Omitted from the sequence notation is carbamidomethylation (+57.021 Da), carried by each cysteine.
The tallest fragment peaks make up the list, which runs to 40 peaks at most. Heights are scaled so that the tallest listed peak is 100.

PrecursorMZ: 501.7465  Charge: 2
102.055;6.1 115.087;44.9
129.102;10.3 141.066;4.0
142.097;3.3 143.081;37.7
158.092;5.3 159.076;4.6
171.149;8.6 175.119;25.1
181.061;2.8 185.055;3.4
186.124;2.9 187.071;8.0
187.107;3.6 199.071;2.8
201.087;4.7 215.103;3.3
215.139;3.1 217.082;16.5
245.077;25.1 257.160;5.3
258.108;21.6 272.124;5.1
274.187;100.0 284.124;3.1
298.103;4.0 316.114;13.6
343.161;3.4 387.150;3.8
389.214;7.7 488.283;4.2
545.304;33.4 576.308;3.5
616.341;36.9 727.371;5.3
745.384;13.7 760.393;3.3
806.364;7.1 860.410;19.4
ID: AADEAGVDVR (near certain)
PTMs: none
Calculated mass: 1001.4778 Da
Explained intensity: 89%
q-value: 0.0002
Neutral mass: 1001.478 Da
Peak annotations: {"imm(E)": 102.055, "a2": 115.087, "b2": 143.081, "y1-17": 158.092, "int AD-28": 159.076, "y1": 175.119, "int AD": 187.071, "int VD-28": 187.107, "int EA": 201.087, "int VD": 215.103, "int DE-28": 217.082, "int DE": 245.077, "y2-17": 257.160, "b3": 258.108, "int GVD": 272.124, "y2": 274.187, "int ADE-18": 298.103, "int ADE": 316.114, "int AGVD": 343.161, "b4": 387.150, "y3": 389.214, "y4": 488.283, "y5": 545.304, "y6": 616.341, "y7-18": 727.371, "y7": 745.384, "y8": 860.410}

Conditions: Origin (species): Synechococcus elongatus PCC 7942 = FACHB-805. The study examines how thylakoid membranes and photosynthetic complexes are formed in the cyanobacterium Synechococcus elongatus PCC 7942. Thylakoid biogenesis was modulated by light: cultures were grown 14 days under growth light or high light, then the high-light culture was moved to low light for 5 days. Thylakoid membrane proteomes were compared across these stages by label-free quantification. Experimental condition: strain: PCC 7942; material: isolated thylakoid membranes; genotype: wild type; medium: BG11; treatment: growth light (40 µmol photons m-2 s-1); time: 14 days. Proteins were proteolysed with trypsin. Instrument of acquisition: Q Exactive.